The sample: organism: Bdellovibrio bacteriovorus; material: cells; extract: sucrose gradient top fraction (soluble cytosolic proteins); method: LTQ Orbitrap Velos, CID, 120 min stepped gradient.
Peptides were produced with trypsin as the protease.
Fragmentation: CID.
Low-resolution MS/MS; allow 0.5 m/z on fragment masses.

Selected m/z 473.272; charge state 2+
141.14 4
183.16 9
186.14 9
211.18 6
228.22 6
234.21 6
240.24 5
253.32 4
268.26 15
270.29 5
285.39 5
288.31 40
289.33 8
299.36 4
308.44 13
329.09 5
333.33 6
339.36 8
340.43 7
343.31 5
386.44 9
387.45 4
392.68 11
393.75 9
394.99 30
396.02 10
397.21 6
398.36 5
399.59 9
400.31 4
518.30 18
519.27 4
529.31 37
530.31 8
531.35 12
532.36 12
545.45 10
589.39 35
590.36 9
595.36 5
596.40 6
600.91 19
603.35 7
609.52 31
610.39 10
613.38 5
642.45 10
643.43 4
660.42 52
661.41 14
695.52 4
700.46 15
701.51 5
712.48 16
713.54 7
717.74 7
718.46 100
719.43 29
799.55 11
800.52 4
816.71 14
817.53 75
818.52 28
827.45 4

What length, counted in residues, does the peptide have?
The peptide is 9 residues long.

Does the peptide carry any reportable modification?
Modifications to report: none.

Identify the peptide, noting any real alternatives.
KVEAGQVSK (confidence 0.99)

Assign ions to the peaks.
234.21 y2, 333.33 y3, 518.30 y5, 589.39 y6, 718.46 y7, 817.53 y8, 228.22 b2, 613.38 b6, 712.48 b7, 799.55 b8, 700.46 y7-H2O, 211.18 b2-NH3, 339.36 b3-H2O, 595.36 b6-H2O, 596.40 b6-NH3, 695.52 b7-NH3, 519.27 y5 13C, 590.36 y6 13C, 713.54 b7 13C, 719.43 y7 13C, 818.52 y8 13C

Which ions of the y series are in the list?
y2, y3, y5, y6, y7 and y8.

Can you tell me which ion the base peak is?
It is y7 at m/z 718.46: the last 7 residues (EAGQVSK), charge 1+.

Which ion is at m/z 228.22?
The signal at m/z 228.22 corresponds to b2, namely the first 2 residues (KV), charge 1+.